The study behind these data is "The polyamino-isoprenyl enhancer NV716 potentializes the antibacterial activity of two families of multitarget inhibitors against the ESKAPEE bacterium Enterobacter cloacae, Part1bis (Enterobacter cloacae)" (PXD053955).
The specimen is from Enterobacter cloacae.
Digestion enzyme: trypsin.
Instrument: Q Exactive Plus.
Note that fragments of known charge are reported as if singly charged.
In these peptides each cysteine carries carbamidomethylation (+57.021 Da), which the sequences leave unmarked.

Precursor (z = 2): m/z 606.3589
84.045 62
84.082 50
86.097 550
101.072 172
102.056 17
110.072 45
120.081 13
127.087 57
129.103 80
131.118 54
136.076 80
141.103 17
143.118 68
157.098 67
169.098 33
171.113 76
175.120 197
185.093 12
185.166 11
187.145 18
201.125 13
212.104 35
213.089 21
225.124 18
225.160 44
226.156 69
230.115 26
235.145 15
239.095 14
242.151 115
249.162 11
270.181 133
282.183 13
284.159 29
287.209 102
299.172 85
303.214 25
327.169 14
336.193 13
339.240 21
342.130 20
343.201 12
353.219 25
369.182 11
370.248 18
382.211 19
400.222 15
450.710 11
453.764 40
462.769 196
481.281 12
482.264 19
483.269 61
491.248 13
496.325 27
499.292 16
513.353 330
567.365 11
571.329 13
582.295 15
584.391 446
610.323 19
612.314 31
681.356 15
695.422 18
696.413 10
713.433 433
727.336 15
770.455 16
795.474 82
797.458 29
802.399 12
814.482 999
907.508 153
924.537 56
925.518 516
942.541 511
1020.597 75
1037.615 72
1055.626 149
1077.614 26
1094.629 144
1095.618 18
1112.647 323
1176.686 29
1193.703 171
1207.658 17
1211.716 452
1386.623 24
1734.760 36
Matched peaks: {"814.482": "y7", "86.097": "Imm-L/I", "925.518": "y8-NH3", "942.541": "y8", "1211.716": "p", "584.391": "y5", "713.433": "y6", "513.353": "y4", "1112.647": "y10", "175.120": "y1", "462.769": "y8-H2O++", "101.072": "Imm-Q", "1055.626": "y9", "1094.629": "y10-H2O", "270.181": "b3", "242.151": "internal LQ", "299.172": "internal GLQ", "129.103": "a2", "171.113": "internal GL", "143.118": "internal GL-CO", "157.098": "b2", "84.045": "Imm-E-H2O", "924.537": "y8-H2O", "84.082": "Imm-K-NH3", "212.104": "internal QT-H2O", "169.098": "internal AP", "797.458": "y7-NH3", "496.325": "y4-NH3", "230.115": "internal QT", "303.214": "y2", "339.240": "internal PLK", "610.323": "b6-H2O", "482.264": "b5-NH3", "1095.618": "y10-NH3", "695.422": "y6-H2O", "141.103": "internal AP-CO", "102.056": "Imm-E", "499.292": "b5", "400.222": "internal GLQT", "681.356": "b7-H2O", "282.183": "internal APL", "481.281": "b5-H2O", "343.201": "internal LQT", "567.365": "y5-NH3", "696.413": "y6-NH3"}
Candidate peptides:
#1 VGLQTEAPLKR: near certain
Share of listed intensity explained: 80%; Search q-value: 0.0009; Order taken from the database: P8-L9